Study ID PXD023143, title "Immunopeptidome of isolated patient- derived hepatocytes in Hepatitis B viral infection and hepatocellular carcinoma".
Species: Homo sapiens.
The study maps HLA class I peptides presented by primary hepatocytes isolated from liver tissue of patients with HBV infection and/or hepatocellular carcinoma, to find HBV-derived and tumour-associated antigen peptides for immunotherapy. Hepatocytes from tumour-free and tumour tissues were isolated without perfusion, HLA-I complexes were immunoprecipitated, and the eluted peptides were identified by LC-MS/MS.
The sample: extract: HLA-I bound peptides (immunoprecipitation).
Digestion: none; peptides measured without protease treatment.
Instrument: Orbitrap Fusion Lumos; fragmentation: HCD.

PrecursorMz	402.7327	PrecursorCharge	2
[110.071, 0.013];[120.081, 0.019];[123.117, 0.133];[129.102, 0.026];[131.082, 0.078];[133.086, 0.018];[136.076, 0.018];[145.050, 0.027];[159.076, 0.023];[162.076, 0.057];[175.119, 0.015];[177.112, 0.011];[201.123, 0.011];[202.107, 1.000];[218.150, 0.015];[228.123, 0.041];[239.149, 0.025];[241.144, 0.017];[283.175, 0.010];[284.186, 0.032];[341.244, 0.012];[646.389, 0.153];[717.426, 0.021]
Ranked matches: {"SAGSRLTL": "75%"}
Observed mass: 803.451 Da
Peak annotations: 131.08 a2 | 159.08 b2 | 646.39 y6 | 717.43 y7